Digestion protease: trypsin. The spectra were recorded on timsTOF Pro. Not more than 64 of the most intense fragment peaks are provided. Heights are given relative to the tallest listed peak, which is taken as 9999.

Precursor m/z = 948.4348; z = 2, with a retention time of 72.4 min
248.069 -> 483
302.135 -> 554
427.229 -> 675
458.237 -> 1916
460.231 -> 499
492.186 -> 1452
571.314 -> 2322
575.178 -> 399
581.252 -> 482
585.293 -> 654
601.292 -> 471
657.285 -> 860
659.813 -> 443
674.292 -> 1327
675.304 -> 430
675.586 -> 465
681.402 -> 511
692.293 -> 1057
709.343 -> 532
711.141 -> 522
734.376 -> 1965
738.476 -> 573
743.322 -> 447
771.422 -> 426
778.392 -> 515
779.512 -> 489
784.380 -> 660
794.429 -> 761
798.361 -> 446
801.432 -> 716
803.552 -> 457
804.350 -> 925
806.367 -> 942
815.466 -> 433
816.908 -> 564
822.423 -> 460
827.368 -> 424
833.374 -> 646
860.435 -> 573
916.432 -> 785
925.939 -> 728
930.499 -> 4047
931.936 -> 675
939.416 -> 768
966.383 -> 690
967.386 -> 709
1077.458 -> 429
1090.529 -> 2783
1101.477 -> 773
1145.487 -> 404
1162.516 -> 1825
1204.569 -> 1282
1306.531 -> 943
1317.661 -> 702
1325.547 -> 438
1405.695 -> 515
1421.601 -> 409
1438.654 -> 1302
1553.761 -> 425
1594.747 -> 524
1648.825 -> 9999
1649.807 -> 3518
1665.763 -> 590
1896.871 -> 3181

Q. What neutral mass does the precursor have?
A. It is 1894.855 Da, since (m/z − 1.00728) × 2 gives that value.

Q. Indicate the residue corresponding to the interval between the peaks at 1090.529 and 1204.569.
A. The residue matching the gap of 114.040 is asparagine (N), residue mass 114.043.

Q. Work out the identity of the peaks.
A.
y3 +APD: 302.135
y4 +R: 458.237
y5 +I: 571.314
y6 +Y: 734.376
y8 +PV: 930.499
y9 +C[+57.0215]: 1090.529
y10 +N: 1204.569
y11 +L: 1317.661
y14 +PFS: 1648.825
b2 +SC[+57.0215]: 248.069
b4 +PF: 492.186
b8: 966.383
b10 +PV: 1162.516
b11 +Y: 1325.547
b12 +I: 1438.654
b13 +R: 1594.747
b14 +A: 1665.763
b6-18: 674.292
b10-17: 1145.487
b12-17: 1421.601
b8 iso1: 967.386

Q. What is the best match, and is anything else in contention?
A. SC[+57.0215]PFSLNC[+57.0215]PVYIRAPD (high)

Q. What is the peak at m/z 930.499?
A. The ion at m/z 930.499 is y8, corresponding to the last 8 residues (PVYIRAPD), charge 1+.